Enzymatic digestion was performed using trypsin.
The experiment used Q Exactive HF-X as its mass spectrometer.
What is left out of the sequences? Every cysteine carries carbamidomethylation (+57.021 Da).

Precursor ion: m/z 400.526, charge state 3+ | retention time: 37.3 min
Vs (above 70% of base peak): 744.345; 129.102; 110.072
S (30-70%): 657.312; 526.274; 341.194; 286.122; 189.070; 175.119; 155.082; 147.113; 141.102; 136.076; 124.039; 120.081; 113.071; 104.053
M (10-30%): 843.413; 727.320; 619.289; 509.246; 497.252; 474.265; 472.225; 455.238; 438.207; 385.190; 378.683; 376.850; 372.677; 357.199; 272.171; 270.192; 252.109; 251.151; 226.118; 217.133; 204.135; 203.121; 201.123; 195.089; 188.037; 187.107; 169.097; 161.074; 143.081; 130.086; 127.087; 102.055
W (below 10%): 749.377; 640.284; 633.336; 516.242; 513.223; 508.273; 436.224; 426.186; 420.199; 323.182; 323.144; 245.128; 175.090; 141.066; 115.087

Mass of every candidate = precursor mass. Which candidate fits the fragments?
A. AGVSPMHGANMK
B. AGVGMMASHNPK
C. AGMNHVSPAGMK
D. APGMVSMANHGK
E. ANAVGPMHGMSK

D, i.e. APGMVSMANHGK. Matched b and y ions by option: 2 for A, 1 for B, 1 for C, 12 for D and 2 for E.

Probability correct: 99%
Explained peaks:
m/z 104.05: M immonium
m/z 110.07: H immonium
m/z 127.09: internal PG-28
m/z 129.10: y1-18
m/z 130.09: y1-17
m/z 141.10: a2
m/z 147.11: y1
m/z 155.08: internal PG
m/z 161.07: internal GM-28
m/z 169.10: b2
m/z 187.11: y2-17
m/z 189.07: internal GM
m/z 195.09: internal HG
m/z 204.14: y2
m/z 226.12: b3
m/z 252.11: internal NH
m/z 286.12: internal PGM
m/z 323.14: internal ANH
m/z 323.18: y3-18
m/z 341.19: y3
m/z 372.68: y7^2+
m/z 376.85: y11^3+
m/z 385.19: internal PGMV
m/z 438.21: y4-17
m/z 455.24: y4
m/z 472.23: internal PGMVS
m/z 509.25: y5-17
m/z 516.24: y10^2+
m/z 526.27: y5
m/z 640.28: y6-17
m/z 657.31: y6
m/z 727.32: b8-18
m/z 744.35: y7
m/z 843.41: y8